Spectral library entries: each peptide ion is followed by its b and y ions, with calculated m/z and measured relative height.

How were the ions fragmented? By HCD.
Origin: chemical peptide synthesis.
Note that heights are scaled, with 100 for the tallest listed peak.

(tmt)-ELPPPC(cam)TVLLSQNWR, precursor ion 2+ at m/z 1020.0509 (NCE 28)
<peaks>
175.119:3 y1
359.213:42 b1
472.297:100 b2
475.241:1 y3
569.350:15 b3
687.353:4 y11^2+
690.332:4 y5
735.880:16 y12^2+
784.406:50 y13^2+
803.416:2 y6
840.948:4 y14^2+
916.500:2 y7
1015.568:1 y8
1116.616:1 y9
1123.602:1 b8
1236.686:1 b9
1373.699:3 y11
1470.752:6 y12
1567.805:20 y13
1680.889:2 y14
</peaks>

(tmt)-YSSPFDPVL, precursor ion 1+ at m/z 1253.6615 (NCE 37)
<peaks>
231.170:5 y2
328.223:11 y3
393.234:65 b1
443.250:3 y4
480.266:69 b2
567.298:72 b3
664.350:3 b4
687.371:2 y6
811.419:16 b5
926.446:100 b6
1023.498:4 b7
1122.567:2 b8
</peaks>

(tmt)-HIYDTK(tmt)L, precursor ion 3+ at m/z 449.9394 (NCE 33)
<peaks>
132.102:5 y1
184.118:6 b1^2+
240.660:7 b2^2+
322.192:6 b3^2+
367.229:100 b1
379.705:30 b4^2+
430.229:3 b5^2+
480.313:66 b2
489.360:26 y2
590.407:26 y3
608.858:5 b6^2+
643.377:4 b3
705.434:37 y4
758.403:9 b4
868.498:9 y5
</peaks>

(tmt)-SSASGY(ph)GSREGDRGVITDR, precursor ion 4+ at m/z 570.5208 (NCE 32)
<peaks>
175.119:47 y1
252.642:1 y4^2+
290.146:2 y2
317.202:2 b1
391.194:8 y3
404.234:3 b2
408.738:26 y7^2+
425.225:2 y11^3+
454.236:2 y12^3+
473.243:3 y13^3+
475.271:9 b3
494.762:15 y9^2+
504.278:9 y4
540.572:19 b13^3+
554.253:3 y14^3+
559.283:12 y10^2+
562.303:6 b4
581.758:5 b9^2+
592.602:6 b15^3+
602.271:2 y16^3+
619.325:6 b5
630.297:5 b16^3+
646.279:7 b10^2+
654.960:6 y18^3+
660.367:10 y6
663.979:4 b17^3+
674.790:2 b11^2+
702.321:100 b18^3+
732.304:24 b12^2+
862.355:2 b6
</peaks>

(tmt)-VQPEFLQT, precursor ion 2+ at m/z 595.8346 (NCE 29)
<peaks>
120.066:2 y1
248.124:12 y2
329.239:4 b1
361.208:1 y3
457.297:31 b2
683.393:59 b4
830.461:100 b5
943.545:57 b6
1071.604:3 b7
</peaks>

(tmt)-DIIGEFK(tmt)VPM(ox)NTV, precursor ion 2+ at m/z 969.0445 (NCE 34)
<peaks>
219.134:3 y2
333.177:2 y3
345.197:100 b1
458.281:56 b2
480.212:1 y4
571.365:29 b3
577.265:14 y5
628.387:10 b4
631.381:70 b7^2+
676.333:2 y6
680.916:58 b8^2+
729.442:9 b9^2+
757.429:19 b5
802.960:2 b10^2+
859.981:2 b11^2+
904.498:9 b6
910.505:2 b12^2+
1033.591:2 y7
1261.756:12 b7
1360.824:8 b8
1366.724:1 y10
</peaks>

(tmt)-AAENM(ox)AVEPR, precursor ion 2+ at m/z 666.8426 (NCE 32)
<peaks>
175.119:5 y1
272.172:100 y2
301.207:10 b1
372.244:5 b2
401.214:2 y3
500.283:2 y4
501.287:9 b3
571.320:4 y5
615.330:5 b4
762.365:3 b5
832.398:4 y7
833.402:7 b6
932.471:8 b7
961.441:2 y8
1032.478:5 y9
1061.513:34 b8
1158.566:1 b9
</peaks>

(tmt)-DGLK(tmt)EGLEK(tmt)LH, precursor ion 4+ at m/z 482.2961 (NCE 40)
<peaks>
156.077:100 y1
269.161:9 y2
313.713:3 y3^2+
345.197:13 b1
378.234:1 y4^2+
402.219:7 b2
436.784:20 b4^2+
463.287:1 y6^2+
501.305:13 b5^2+
515.303:4 b3
529.816:29 b6^2+
553.341:52 b9^3+
586.358:10 b7^2+
591.036:13 b10^3+
626.419:2 y3
650.879:12 b8^2+
755.461:2 y4
</peaks>

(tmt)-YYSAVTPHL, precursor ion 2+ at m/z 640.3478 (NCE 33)
<peaks>
269.161:40 y2
366.214:88 y3
393.234:8 b1
467.261:8 y4
556.297:6 b2
574.801:30 b8^2+
643.329:11 b3
714.366:46 b4
813.434:60 b5
887.462:4 y8
914.482:100 b6
1011.535:2 b7
</peaks>

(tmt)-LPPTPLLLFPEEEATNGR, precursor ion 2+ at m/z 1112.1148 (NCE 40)
<peaks>
175.119:9 y1
232.140:6 y2
343.254:100 b1
346.183:5 y3
440.307:14 b2
447.231:6 y4
501.728:2 y9^2+
518.268:32 y5
638.407:10 b4
647.311:22 y6
776.353:22 y7
848.544:6 b6
905.396:5 y8
940.991:26 y17^2+
961.628:6 b7
1002.449:86 y9
1074.712:5 b8
1149.517:54 y10
1221.781:3 b9
1262.601:43 y11
1375.685:24 y12
1488.769:8 y13
1585.822:55 y14
1686.870:10 y15
1783.922:19 y16
1880.975:42 y17
</peaks>

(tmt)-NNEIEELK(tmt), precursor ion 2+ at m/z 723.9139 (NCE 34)
<peaks>
344.213:63 b1
376.276:100 y1
458.256:32 b2
489.360:67 y2
587.299:86 b3
618.402:43 y3
700.383:40 b4
747.445:47 y4
829.425:34 b5
860.529:29 y5
958.468:42 b6
989.572:9 y6
1071.552:23 b7
1103.615:14 y7
</peaks>

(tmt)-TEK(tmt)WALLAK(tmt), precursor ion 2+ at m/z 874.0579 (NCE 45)
<peaks>
331.218:30 b1
376.276:100 y1
447.313:45 y2
460.260:62 b2
502.302:18 b4^2+
537.821:23 b5^2+
560.397:32 y3
594.363:6 b6^2+
673.481:13 y4
744.518:15 y5
817.518:76 b3
930.597:15 y6
1003.598:62 b4
1074.635:60 b5
1187.719:33 b6
1300.803:10 b7
1371.840:5 b8
</peaks>